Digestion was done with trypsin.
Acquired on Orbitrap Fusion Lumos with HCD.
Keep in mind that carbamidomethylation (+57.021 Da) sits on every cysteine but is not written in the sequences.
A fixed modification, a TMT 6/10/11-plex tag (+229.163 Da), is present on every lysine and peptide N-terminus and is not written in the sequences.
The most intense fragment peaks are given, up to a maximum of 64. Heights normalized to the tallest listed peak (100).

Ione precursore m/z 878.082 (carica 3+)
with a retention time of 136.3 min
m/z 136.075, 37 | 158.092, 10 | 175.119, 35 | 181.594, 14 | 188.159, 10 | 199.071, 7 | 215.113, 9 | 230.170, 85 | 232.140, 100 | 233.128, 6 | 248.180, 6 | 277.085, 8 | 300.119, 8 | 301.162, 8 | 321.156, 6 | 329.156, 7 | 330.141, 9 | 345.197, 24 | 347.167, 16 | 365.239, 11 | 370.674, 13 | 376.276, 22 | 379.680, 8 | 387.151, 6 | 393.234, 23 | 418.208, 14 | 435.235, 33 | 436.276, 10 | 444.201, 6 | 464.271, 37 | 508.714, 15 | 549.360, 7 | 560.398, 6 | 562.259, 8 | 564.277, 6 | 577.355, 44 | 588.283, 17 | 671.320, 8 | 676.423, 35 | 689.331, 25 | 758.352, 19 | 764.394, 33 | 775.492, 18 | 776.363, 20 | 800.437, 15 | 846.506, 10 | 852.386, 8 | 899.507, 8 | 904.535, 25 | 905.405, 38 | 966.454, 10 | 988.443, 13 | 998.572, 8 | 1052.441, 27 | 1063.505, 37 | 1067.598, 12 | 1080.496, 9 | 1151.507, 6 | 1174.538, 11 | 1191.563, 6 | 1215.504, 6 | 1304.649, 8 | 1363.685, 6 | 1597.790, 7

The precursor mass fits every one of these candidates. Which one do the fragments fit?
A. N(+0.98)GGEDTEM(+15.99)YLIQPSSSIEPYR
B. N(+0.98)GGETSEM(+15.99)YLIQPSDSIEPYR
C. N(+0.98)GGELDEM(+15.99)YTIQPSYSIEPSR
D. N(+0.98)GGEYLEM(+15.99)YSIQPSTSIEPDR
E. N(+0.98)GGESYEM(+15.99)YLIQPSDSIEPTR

Final answer: B, N(+0.98)GGETSEM(+15.99)YLIQPSDSIEPYR.

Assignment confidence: 0.99
Peak labels: 136.075 is immonium Y | 158.092 is y1-NH3 | 175.119 is y1 | 230.170 is cleaved tag | 300.119 is int(PSD) | 321.156 is y2-NH3 | 345.197 is b1 | 387.151 is int(PSDS) | 418.208 is y3-NH3 | 435.235 is y3 | 564.277 is y4 | 588.283 is b4 | 671.320 is b5-H2O | 689.331 is b5 | 758.352 is b6-H2O | 764.394 is y6 | 776.363 is b6 | 905.405 is b7 | 966.454 is y8 | 988.443 is b8-CH4SO | 1052.441 is b8 | 1063.505 is y9 | 1151.507 is b9-CH4SO | 1174.538 is y10-NH3 | 1191.563 is y10 | 1215.504 is b9 | 1304.649 is y11